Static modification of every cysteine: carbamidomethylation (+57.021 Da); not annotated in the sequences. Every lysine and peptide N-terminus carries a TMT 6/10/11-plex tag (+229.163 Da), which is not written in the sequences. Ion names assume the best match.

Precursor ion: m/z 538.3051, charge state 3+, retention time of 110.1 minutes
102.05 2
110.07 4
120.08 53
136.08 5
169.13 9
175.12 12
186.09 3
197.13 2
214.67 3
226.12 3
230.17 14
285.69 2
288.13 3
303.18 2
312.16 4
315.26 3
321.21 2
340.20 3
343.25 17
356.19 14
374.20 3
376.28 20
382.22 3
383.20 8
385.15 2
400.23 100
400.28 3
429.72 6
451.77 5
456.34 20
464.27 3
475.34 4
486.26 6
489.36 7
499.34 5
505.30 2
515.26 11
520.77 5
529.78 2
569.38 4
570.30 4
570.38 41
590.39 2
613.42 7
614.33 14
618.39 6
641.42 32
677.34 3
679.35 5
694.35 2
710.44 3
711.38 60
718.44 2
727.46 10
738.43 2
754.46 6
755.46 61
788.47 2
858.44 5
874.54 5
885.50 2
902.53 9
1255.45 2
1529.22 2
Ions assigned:
Imm-F 120.08
PV-CO internal 169.13
y1 175.12
NA internal 186.09
PV internal 197.13
PQ internal 226.12
intact tag 230.17
y2 303.18
PVD internal 312.16
a1 315.26
b1 343.25
y6++ 356.19
y3-H2O 382.22
y3-NH3 383.20
y3 400.23
b2 456.34
y4 515.26
b3 570.38
a4 613.42
y5 614.33
b4 641.42
y6-NH3 694.35
y6 711.38
a5 727.46
b5-NH3 738.43
b5 755.46
y7 858.44
a6 874.54
b6-NH3 885.50
b6 902.53
Potential peptides:
#1 LINANFPVDPQR [0.99]
Modifications: only the fixed ones | Chemical formula: C70[13C]4H118N19[15N]O20 | Calculated monoisotopic mass: 1611.8936 Da | Precursor mass error: -0.1 ppm | Intensity explained: 79% | Bonds covered: 11 of 11 | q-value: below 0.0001 | Taxon: Felis catus

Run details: The sample analysed here came from Felis catus. Conditions of this sample: material: kidney medulla. Enzymatic digestion was performed using trypsin. Acquisition instrument: Orbitrap Fusion Lumos.